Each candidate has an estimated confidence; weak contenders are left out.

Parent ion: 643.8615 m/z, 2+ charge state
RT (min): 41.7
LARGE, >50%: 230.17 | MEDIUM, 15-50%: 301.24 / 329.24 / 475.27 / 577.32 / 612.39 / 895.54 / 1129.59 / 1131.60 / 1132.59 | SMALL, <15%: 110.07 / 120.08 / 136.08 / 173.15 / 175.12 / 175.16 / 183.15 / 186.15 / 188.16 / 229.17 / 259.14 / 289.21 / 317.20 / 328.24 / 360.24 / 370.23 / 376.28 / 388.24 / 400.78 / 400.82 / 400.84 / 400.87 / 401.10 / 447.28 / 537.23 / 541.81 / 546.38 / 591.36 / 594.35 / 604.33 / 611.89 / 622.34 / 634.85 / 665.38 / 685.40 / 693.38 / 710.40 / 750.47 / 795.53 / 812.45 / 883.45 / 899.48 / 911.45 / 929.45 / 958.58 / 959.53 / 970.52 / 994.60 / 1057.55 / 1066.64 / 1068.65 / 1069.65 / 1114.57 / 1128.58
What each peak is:
  230.17 intact tag
  577.32 y2-NH3
  475.27 b3
  376.28 y1
  317.20 b1
  665.38 y3
  594.35 y2
  622.34 b4
  693.38 b5
  388.24 b2
  899.48 y5
  970.52 y6
  812.45 y4
  289.21 a1
  360.24 a2
  911.45 b6
  447.28 a3
  120.08 Imm-F
  883.45 a6
  634.85 precursor-H2O^2+
  370.23 b2-H2O
  604.33 b4-H2O
Candidate sequences:
  [TMT6plex]-SASFAW[Dioxidation]K[TMT6plex] [fairly high]
Modified residues: a TMT 6/10/11-plex tag on the N-terminus, dioxidation on W6 and a TMT 6/10/11-plex tag on K7
Chemical formula: C54[13C]8H93N11[15N]2O16
Error: +0.9 ppm
Matched intensity: 43%
Bond coverage: 6 of 6
Neutral mass: 1285.708 Da

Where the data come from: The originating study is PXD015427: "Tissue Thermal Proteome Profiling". The biological material was derived from Rattus norvegicus. Digestion: trypsin. MS/MS on Q Exactive, fragmentation by HCD.